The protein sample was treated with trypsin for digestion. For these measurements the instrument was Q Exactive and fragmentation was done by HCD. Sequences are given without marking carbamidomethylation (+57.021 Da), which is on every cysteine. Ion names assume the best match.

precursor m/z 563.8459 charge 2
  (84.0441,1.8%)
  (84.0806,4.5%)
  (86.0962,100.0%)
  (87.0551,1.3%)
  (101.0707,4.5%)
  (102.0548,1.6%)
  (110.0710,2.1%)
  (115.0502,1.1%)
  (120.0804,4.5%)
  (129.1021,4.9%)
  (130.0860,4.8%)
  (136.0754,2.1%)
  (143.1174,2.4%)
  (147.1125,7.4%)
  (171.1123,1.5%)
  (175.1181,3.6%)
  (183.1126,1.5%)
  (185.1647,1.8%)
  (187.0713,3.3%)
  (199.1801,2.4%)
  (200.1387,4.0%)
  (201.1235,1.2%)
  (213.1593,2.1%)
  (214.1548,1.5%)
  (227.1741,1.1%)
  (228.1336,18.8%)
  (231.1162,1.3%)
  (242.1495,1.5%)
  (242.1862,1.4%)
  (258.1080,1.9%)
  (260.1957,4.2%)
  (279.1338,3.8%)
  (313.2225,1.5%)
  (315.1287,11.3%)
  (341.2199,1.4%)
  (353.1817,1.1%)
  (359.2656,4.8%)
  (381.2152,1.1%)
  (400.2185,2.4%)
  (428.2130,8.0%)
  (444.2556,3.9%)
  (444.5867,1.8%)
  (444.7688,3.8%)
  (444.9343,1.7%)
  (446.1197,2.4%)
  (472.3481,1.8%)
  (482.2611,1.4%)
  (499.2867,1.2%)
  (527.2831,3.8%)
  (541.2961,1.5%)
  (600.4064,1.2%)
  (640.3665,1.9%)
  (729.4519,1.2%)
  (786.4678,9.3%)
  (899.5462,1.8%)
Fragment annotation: no ion series assigned
Peptide: unidentified
Measured neutral mass: 1125.677 Da